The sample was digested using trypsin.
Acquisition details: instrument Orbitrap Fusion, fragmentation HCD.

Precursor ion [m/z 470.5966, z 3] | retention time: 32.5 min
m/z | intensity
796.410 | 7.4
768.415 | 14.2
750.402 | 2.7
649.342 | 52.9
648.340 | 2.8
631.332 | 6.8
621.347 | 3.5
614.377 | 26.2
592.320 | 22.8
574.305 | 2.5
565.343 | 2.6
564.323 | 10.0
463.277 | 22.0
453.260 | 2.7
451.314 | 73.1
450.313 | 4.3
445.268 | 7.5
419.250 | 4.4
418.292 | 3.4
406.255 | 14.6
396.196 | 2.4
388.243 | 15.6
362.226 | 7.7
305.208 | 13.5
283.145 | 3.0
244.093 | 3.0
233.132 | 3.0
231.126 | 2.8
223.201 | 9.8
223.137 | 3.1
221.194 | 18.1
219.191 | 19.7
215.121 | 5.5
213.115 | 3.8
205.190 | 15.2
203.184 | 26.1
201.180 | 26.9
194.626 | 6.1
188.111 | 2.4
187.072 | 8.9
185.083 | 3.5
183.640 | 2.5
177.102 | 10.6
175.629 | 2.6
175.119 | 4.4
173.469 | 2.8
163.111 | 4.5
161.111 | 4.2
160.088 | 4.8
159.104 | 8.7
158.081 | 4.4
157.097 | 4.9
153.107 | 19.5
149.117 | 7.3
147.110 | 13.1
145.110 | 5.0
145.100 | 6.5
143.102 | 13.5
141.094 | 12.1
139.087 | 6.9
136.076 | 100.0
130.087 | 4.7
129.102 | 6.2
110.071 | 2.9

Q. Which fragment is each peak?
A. 451.31 (y1) | 614.38 (y2) | 406.26 (b1) | 463.28 (b2) | 592.32 (b3) | 649.34 (b4) | 796.41 (b5) | 445.27 (b2-H2O) | 574.31 (b3-H2O) | 631.33 (b4-H2O) | 564.32 (a3) | 621.35 (a4) | 768.42 (a5) | 187.07 (GE internal) | 244.09 (GEG internal) | 136.08 (imm. Y) | 305.21 (cleaved tag)

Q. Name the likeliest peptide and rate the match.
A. {"(itraq8)-TGEGFYK(itraq8)": "99%"}